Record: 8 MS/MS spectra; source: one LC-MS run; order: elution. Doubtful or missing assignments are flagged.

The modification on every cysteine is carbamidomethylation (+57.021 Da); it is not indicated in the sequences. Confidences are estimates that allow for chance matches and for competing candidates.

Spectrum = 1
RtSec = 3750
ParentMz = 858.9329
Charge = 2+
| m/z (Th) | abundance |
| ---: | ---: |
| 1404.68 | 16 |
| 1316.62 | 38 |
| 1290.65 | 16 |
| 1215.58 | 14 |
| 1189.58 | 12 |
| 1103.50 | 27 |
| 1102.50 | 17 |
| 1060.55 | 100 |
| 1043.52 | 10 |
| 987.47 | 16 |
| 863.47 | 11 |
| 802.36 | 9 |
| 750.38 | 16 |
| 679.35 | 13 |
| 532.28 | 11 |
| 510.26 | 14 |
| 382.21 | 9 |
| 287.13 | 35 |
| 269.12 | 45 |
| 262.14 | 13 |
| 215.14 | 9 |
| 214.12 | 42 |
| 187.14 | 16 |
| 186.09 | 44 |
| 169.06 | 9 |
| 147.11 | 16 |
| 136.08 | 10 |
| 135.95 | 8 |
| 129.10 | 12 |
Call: GQTITIDGKEYTFDK as its M+1 isotope
Reliability: confident
Formula: C76H118N18O27
Calculated monoisotopic mass: 1714.8414 Da
Fragment assignments: {"147.11": "y1", "262.14": "y2", "510.26": "y4", "802.36": "y6", "987.47": "y8", "1102.50": "y9", "1215.58": "y10", "186.09": "b2", "287.13": "b3", "1043.52": "b10", "129.10": "y1-H2O", "169.06": "b2-NH3", "269.12": "b3-H2O", "382.21": "b4-H2O", "187.14": "int. TI-CO", "215.14": "int. TI", "136.08": "imm Y", "1103.50": "y9 isotope"}

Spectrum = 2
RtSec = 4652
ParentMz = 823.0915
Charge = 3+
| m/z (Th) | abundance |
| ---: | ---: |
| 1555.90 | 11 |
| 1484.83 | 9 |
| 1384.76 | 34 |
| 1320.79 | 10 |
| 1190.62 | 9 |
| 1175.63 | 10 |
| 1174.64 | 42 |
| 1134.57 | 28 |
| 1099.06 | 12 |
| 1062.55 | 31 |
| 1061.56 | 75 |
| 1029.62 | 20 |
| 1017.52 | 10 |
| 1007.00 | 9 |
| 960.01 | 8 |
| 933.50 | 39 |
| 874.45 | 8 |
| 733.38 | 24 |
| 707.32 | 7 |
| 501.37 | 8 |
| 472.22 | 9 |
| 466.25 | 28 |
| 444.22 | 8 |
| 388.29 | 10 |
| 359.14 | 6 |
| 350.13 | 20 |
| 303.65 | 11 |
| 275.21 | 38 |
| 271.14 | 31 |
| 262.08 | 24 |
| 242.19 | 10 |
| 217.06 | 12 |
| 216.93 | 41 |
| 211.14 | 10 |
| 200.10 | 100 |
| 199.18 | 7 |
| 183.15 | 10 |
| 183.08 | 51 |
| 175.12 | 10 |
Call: AQAYDFSEAYYKTEN[Deamidated]AILIKK
Reliability: tentative
Other possibilities: AQAYDFSEAYYKTENAILIKK as its M+1 isotope, doubtful
Either deamidation, or the instrument picked a heavier isotope.
Source protein: Amino acid transporter, amino acid-binding protein (SMU_817, Q8DUS9)
Fragment assignments, assuming the first: {"275.21": "y2", "388.29": "y3", "501.37": "y4", "1484.83": "y12", "1555.90": "y13", "960.01": "y16 2+", "1017.52": "y17 2+", "1099.06": "y18 2+", "1134.57": "y19 2+", "200.10": "b2", "271.14": "b3", "183.08": "b2-NH3", "350.13": "int. AYD"}

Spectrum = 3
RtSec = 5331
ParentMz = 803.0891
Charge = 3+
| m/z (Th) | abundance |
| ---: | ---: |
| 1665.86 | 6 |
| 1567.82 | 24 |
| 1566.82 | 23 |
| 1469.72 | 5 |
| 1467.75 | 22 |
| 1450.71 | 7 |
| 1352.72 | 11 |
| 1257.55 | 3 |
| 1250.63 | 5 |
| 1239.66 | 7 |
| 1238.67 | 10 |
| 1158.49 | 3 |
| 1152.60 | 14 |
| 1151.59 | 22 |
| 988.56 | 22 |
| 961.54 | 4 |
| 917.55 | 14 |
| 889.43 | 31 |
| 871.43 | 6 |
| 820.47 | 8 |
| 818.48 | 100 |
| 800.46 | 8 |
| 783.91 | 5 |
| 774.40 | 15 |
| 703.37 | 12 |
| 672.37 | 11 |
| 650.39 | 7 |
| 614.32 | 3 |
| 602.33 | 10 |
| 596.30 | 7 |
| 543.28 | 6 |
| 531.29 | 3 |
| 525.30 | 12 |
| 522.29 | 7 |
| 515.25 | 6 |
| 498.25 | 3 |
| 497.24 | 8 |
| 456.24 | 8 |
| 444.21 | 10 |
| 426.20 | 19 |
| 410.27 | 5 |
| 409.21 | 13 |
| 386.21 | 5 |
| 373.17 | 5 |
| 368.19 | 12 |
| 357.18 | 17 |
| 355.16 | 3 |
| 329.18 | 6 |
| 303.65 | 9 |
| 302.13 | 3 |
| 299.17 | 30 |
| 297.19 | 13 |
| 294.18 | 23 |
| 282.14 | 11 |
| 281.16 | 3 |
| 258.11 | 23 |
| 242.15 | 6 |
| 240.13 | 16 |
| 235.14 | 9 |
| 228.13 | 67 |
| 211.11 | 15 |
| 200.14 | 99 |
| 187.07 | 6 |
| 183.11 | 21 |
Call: NLASVDAAVVN[Deamidated]NSYAVPAKIDFK
Reliability: fairly confident
Other possibilities: NLASVDAAVVNN[Deamidated]SYAVPAKIDFK, doubtful
Same sequence; the site is what is uncertain.
Formula: C108H171N27O35
Calculated monoisotopic mass: 2406.2431 Da
Precursor mass error: +1.0 ppm
Fragment assignments, assuming the first: {"294.18": "y2", "409.21": "y3", "522.29": "y4", "650.39": "y5", "818.48": "y7", "917.55": "y8", "1238.67": "y11", "1352.72": "y12", "1467.75": "y13", "1566.82": "y14", "783.91": "y14 2+", "1665.86": "y15", "228.13": "b2", "299.17": "b3", "386.21": "b4", "800.46": "y7-H2O", "1450.71": "y13-NH3", "211.11": "b2-NH3", "281.16": "b3-H2O", "282.14": "b3-NH3", "368.19": "b4-H2O", "200.14": "a2", "187.07": "int. DA", "242.15": "int. AAV", "258.11": "int. DAA", "297.19": "int. PAK", "302.13": "int. SVD", "357.18": "int. VDAA", "373.17": "int. ASVD", "410.27": "int. PAKI", "525.30": "int. PAKID", "672.37": "int. PAKIDF", "1567.82": "y14 isotope"}

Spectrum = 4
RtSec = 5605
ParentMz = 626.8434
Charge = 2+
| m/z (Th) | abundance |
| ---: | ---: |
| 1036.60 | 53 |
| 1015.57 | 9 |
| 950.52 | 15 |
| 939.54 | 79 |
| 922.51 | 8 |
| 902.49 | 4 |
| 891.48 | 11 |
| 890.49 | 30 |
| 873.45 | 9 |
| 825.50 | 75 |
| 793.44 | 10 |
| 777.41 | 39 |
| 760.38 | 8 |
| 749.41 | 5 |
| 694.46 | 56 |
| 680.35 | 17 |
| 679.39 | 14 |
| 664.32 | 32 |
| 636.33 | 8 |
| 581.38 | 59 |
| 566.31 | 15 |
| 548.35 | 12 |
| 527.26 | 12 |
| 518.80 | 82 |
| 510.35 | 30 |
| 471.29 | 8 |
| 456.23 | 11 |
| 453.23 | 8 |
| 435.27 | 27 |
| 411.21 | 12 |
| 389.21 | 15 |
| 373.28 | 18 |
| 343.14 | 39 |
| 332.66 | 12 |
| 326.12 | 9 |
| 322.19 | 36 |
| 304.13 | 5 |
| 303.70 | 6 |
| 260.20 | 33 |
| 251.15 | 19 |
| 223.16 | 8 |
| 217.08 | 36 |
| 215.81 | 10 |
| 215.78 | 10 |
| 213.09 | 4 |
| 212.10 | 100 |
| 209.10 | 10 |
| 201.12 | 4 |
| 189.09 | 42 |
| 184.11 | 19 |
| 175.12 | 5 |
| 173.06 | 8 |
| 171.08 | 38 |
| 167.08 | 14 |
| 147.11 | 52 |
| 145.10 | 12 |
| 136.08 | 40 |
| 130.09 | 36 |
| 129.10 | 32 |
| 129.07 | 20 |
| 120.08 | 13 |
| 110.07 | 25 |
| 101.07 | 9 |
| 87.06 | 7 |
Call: TDPNMLAHLLK
Reliability: confident
Formula: C55H93N15O16S
Calculated monoisotopic mass: 1251.6645 Da
Precursor mass error: +6.1 ppm
Source protein: Glyceraldehyde-3-phosphate dehydrogenase (gapC, Q8DVV3)
Peptide ends: one end was not made by the enzyme
Fragment assignments: {"147.11": "y1", "260.20": "y2", "373.28": "y3", "581.38": "y5", "694.46": "y6", "825.50": "y7", "939.54": "y8", "1036.60": "y9", "518.80": "y9 2+", "217.08": "b2", "129.10": "y1-H2O", "130.09": "y1-NH3", "922.51": "y8-NH3", "189.09": "a2", "184.11": "int. PN-CO", "209.10": "int. AH", "212.10": "int. PN", "213.09": "int. DP", "223.16": "int. HL-CO", "251.15": "int. HL", "322.19": "int. LAH", "343.14": "int. PNM", "435.27": "int. LAHL", "453.23": "int. MLAH", "456.23": "int. PNML", "527.26": "int. PNMLA", "664.32": "int. PNMLAH", "87.06": "imm N", "110.07": "imm H"}

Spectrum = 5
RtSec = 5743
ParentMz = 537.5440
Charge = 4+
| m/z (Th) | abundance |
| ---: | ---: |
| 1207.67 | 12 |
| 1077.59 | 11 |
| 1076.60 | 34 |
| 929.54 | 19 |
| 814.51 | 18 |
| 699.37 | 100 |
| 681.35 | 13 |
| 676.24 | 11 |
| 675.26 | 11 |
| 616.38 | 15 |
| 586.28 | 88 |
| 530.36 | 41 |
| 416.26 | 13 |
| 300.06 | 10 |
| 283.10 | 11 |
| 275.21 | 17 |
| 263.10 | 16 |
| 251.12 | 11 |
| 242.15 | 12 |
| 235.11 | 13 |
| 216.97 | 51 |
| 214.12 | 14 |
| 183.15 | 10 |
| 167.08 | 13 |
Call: KGSSPELIQMFN[Deamidated]NGLAALKK
Reliability: leaning
Other possibilities: KGSSPELIQMFNN[Deamidated]GLAALKK, doubtful
Same sequence; the site is what is uncertain.
Source protein: ABC transporter substrate-binding protein/permease (IGS65_004085, A0AAX1K5A2)
Fragment assignments, assuming the first: {"275.21": "y2", "530.36": "y5", "814.51": "y8", "929.54": "y9", "1076.60": "y10", "586.28": "b6", "699.37": "b7", "681.35": "b7-H2O", "235.11": "int. FN[Deamidated]-CO", "242.15": "int. IQ", "263.10": "int. FN[Deamidated]"}

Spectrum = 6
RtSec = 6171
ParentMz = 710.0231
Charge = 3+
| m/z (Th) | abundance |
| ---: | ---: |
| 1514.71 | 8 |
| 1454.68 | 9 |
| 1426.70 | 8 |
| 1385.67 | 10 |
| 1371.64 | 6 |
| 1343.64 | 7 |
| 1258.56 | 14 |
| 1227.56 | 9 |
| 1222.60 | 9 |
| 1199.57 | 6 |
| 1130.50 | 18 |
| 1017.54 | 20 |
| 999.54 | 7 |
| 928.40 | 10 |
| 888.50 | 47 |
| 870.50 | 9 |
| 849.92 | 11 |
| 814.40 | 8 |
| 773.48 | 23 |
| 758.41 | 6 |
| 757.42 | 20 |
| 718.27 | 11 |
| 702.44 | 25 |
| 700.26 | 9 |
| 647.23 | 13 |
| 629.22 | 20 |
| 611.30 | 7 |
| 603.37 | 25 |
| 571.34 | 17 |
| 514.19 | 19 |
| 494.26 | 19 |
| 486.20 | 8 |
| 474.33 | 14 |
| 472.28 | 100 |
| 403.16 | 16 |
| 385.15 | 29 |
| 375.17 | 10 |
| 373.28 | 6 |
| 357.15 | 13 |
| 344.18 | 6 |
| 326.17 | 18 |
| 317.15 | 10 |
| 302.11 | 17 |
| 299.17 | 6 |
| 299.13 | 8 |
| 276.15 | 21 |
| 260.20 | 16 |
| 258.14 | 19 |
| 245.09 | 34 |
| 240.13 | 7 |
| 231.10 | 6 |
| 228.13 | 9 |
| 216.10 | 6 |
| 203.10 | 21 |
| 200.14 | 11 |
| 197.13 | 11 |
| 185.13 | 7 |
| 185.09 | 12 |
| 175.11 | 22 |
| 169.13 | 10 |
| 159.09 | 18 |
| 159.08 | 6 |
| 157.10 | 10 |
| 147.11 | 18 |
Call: TTNLALEYSDQLWVPVEK with a sodium ion in place of a proton (+21.982 Da); the site is not settled
Reliability: fairly confident
Source protein: 2,3-bisphosphoglycerate-dependent phosphoglycerate mutase (gpmA, P59161)
Fragment assignments: {"147.11": "y1", "276.15": "y2", "472.28": "y4", "571.34": "y5", "757.42": "y6", "870.50": "y7", "1222.60": "y10", "1385.67": "y11", "1514.71": "y12", "814.40": "y13 2+", "849.92": "y14 2+", "203.10": "b2", "317.15": "b3", "1130.50": "b10", "1258.56": "b11", "1371.64": "b12", "258.14": "y2-H2O", "185.09": "b2-H2O", "299.13": "b3-H2O", "175.11": "a2", "1343.64": "a12", "299.17": "int. NLA", "326.17": "int. PVE", "159.09": "imm W"}

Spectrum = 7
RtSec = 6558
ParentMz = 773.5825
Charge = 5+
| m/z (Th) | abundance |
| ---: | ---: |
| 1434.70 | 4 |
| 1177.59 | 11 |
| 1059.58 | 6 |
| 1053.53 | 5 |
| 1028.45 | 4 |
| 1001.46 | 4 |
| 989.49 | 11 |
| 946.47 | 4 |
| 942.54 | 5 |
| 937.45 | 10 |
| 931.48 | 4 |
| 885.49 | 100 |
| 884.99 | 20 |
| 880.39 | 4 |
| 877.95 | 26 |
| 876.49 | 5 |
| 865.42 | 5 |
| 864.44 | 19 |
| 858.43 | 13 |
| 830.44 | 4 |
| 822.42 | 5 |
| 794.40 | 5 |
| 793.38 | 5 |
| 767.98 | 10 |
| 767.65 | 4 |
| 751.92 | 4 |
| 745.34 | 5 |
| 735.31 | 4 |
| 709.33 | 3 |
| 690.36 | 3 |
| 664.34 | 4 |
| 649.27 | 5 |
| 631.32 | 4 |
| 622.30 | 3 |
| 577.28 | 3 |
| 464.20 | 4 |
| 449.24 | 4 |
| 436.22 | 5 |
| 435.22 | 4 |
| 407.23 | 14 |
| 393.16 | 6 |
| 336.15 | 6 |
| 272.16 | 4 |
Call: RLAYEIQDFREGLYHVINVETEDAHALNEFDR as its M+1 isotope
Reliability: fairly confident
Formula: C171H256N48O55
Calculated monoisotopic mass: 3861.8711 Da
Source protein: Small ribosomal subunit protein bS6 (rpsF, Q8DSD7)
Fragment assignments: {"793.38": "y6", "864.44": "y7", "1001.46": "y8", "709.33": "y12 2+", "880.39": "y15 2+", "989.49": "b8", "877.95": "b14 2+", "946.47": "b15 2+", "631.32": "b15 3+", "664.34": "b16 3+"}

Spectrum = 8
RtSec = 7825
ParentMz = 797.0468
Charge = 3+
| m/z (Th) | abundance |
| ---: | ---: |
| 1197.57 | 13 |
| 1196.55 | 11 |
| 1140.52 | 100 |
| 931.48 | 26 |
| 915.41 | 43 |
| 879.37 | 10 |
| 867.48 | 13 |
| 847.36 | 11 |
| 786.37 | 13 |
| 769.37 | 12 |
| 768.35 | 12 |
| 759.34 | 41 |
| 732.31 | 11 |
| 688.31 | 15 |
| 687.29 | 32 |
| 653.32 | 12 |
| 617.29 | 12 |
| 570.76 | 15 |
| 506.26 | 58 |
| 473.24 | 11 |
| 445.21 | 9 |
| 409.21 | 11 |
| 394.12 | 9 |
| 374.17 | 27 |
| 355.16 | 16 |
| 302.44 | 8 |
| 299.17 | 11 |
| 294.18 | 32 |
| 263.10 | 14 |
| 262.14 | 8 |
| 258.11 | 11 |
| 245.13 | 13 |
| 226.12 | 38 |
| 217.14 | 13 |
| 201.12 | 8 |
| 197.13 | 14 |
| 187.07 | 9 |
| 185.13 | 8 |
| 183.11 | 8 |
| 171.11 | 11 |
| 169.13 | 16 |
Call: ALNWGYAPFEVPQEVYDDFK as its M+1 isotope
Reliability: fairly confident
Formula: C114H154N24O33
Calculated monoisotopic mass: 2387.1110 Da
Fragment assignments: {"294.18": "y2", "409.21": "y3", "687.29": "y5", "786.37": "y6", "915.41": "y7", "1140.52": "y9", "570.76": "y9 2+", "185.13": "b2", "299.17": "b3", "768.35": "y6-H2O", "688.31": "b6-NH3", "759.34": "b7-NH3", "169.13": "int. VP-CO", "197.13": "int. VP", "217.14": "int. PF-CO", "226.12": "int. PQ", "245.13": "int. PF", "258.11": "int. QE", "263.10": "int. DF", "355.16": "int. PQE", "374.17": "int. PFE", "394.12": "int. YDD", "445.21": "int. APFE", "473.24": "int. PFEV"}

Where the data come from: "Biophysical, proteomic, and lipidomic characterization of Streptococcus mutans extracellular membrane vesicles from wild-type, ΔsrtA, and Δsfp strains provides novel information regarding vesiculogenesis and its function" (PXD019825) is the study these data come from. The sample was prepared from Streptococcus mutans serotype C. Enzymatic digestion was performed using trypsin. The peptides were measured on Q Exactive HF.